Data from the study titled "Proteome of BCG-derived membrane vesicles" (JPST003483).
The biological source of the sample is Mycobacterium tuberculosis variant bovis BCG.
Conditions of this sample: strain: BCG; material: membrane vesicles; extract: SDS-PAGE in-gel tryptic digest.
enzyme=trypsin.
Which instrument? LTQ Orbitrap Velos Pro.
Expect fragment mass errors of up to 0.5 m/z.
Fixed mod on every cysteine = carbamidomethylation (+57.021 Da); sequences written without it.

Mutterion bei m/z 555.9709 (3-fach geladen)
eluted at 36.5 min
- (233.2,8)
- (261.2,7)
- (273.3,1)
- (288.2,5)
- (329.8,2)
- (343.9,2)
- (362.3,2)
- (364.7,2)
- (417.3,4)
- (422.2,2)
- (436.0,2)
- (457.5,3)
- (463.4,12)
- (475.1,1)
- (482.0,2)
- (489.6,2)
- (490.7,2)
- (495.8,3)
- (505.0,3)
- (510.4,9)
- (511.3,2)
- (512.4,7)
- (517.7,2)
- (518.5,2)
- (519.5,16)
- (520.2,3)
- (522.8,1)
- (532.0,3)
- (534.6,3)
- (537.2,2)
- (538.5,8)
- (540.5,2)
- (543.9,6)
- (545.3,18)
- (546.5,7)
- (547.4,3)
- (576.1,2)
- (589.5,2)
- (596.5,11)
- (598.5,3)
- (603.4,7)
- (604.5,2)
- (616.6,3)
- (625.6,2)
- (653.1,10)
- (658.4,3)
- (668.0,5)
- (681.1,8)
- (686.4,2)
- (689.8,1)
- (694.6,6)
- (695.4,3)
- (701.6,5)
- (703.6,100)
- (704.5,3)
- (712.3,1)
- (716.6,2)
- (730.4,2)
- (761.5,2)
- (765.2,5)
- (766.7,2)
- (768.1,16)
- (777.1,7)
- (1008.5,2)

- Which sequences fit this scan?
  LFTLDRDFIQEIR
Probability: 99%

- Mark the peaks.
  288.2 [y2], 417.3 [y3], 545.3 [y4], 658.4 [y5], 596.5 [y9++], 653.1 [y10++], 703.6 [y11++], 777.1 [y12++], 261.2 [b2], 1008.5 [b8], 505.0 [b8++], 463.4 [y11-H2O+++], 768.1 [y12-H2O++], 233.2 [a2], 546.5 [y4 isotope]